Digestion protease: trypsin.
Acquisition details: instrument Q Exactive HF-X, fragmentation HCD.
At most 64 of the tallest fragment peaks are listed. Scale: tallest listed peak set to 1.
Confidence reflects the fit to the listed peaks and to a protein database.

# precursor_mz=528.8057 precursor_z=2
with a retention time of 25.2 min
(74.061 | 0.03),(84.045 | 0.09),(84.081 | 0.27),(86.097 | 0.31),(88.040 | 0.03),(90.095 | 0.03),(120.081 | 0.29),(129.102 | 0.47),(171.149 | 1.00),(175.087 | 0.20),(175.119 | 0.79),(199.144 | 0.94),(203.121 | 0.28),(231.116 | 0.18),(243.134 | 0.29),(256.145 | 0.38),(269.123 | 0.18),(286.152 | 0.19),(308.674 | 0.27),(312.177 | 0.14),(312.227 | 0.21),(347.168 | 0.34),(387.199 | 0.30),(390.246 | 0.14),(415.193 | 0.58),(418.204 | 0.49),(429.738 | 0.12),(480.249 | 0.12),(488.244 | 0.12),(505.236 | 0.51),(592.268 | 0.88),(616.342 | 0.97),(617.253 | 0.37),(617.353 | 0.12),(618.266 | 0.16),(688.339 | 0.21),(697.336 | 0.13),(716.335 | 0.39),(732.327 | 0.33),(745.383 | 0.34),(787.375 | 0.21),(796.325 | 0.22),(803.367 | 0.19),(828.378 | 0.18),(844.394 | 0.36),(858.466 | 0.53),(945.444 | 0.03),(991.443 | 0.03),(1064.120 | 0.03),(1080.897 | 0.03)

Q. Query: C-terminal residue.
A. That is lysine (K).

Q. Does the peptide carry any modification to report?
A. Modifications to report: none.

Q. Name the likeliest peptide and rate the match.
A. VVLEPESRK
How sure: 98%

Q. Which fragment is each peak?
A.
imm E-H2O 84.045
imm K-NH3 84.081
imm L/I 86.097
y1-H2O 129.102
a2 171.149
b2 199.144
y5^2 308.674
b3 312.227
y3 390.246
y7^2 429.738
y5 616.342
y6 745.383
y7 858.466

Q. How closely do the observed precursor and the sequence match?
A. Theoretical m/z = 528.8060, thus error = -0.6 ppm.

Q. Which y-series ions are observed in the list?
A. y3, y5, y6 and y7.

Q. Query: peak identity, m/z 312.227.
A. m/z 312.227 is due to b3, that is, the first 3 residues (VVL), charge 1+.